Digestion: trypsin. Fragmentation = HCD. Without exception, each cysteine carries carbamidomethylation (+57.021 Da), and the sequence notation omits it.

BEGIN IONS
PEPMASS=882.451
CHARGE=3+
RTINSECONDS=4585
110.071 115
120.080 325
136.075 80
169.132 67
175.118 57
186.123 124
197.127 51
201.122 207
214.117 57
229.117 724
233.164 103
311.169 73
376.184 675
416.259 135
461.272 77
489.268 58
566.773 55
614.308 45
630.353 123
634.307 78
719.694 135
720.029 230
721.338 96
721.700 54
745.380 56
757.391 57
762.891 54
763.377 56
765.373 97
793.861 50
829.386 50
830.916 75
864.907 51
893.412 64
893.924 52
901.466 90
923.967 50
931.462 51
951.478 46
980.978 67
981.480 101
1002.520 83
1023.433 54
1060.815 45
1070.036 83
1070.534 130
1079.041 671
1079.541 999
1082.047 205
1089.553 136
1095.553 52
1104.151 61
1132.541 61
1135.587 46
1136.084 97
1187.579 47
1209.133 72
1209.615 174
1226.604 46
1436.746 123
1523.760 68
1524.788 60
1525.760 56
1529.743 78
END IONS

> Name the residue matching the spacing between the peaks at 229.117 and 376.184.
A gap of 147.067 fits phenylalanine (F), residue mass 147.068.

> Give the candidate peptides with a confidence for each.
VEFLPVNWHSPLHSTGVDVDLQR (confidence 99%)

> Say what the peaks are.
y1 175.118
y3 416.259
y5 630.353
y6 745.380
y8 901.466
y9 1002.520
y10 1089.553
y11 1226.604
y13 1436.746
y14 1523.760
y15++ 830.916
y16++ 923.967
y17++ 980.978
y19++ 1079.041
y20++ 1135.587
y20+++ 757.391
y21++ 1209.133
b2 229.117
b3 376.184
b4 489.268
b10 1209.615
y19-H2O++ 1070.036
y19-NH3++ 1070.534
a2 201.122
a4 461.272
PV-CO internal 169.132
VN-CO internal 186.123
PV internal 197.127
VN internal 214.117
PVN internal 311.169
PVNWH internal 634.307
PVNWHS internal 721.338
Imm-H 110.071
Imm-F 120.080
y17++ isotope 981.480
y19++ isotope 1079.541
y20++ isotope 1136.084